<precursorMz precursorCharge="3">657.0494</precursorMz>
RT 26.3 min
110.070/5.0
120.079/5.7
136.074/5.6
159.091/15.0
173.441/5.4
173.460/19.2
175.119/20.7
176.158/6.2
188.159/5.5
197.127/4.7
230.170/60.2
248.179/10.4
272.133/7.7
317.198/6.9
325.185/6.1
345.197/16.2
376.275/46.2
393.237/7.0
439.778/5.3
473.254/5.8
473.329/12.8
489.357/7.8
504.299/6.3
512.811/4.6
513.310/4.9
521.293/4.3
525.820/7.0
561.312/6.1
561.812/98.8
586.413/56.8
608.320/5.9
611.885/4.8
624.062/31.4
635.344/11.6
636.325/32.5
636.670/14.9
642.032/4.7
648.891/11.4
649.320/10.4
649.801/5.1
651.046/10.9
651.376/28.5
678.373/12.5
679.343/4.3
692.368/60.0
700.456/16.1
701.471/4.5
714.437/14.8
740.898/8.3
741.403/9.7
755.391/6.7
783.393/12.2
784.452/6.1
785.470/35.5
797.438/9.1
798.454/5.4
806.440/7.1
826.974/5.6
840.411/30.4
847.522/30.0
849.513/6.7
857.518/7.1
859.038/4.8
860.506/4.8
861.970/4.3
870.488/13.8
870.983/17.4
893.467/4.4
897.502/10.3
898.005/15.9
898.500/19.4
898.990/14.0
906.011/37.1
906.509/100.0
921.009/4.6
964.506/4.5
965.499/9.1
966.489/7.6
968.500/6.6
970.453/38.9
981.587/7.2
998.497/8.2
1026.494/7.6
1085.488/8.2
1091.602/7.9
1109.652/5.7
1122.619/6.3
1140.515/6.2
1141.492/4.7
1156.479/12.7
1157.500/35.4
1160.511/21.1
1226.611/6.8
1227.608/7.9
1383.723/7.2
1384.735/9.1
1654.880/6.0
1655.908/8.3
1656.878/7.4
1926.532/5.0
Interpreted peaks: 120.079 (imm. F); 230.170 (intact tag); 317.198 (b1+); 325.185 (int NPL); 376.275 (y1+); 439.778 (b4++); 489.357 (y2+); 504.299 (b5++); 521.293 (b3+); 561.812 (b6++); 586.413 (y3+); 635.344 (b7++); 651.046 (precursor-H2O+++); 651.376 (precursor-NH3+++); 692.368 (b8++); 700.456 (y4+); 740.898 (b9++); 741.403 (b9++ 13C); 797.438 (b10++); 798.454 (y9++); 826.974 (y10++); 847.522 (y5+); 1091.602 (y7+); 1122.619 (b6+); 1383.723 (b8+); 1384.735 (b8+ 13C)
Sequence: [+229.1629]-SGFK[+229.1629]EDFNPLK[+229.1629], firm, 99%
Mods: a TMT 6/10/11-plex tag on the N-terminus, a TMT 6/10/11-plex tag on K4 and a TMT 6/10/11-plex tag on K11 | Chemical formula: C83[13C]12H148N17[15N]3O24 | Monoisotopic mass: 1968.1289 Da | Mass error: -1.3 ppm | Backbone bonds with an ion: 10 of 10 | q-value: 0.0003 | Order not fixed by the main ion series: none
Further peaks fit a co-eluting peptide: [+229.1629]-DAGYFGWNR [z=2] - 175.119 (y1+); 473.254 (b3+); 840.411 (b6+); 970.453 (y8+); 1026.494 (b7+)

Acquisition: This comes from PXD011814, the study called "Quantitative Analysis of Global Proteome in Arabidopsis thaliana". Source organism: Arabidopsis thaliana. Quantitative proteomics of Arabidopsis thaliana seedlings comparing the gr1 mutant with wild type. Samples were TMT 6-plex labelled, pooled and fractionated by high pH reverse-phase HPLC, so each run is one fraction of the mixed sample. Proteins were cut into peptides with trypsin. The instrument in this experiment was Q Exactive; ions were fragmented by HCD.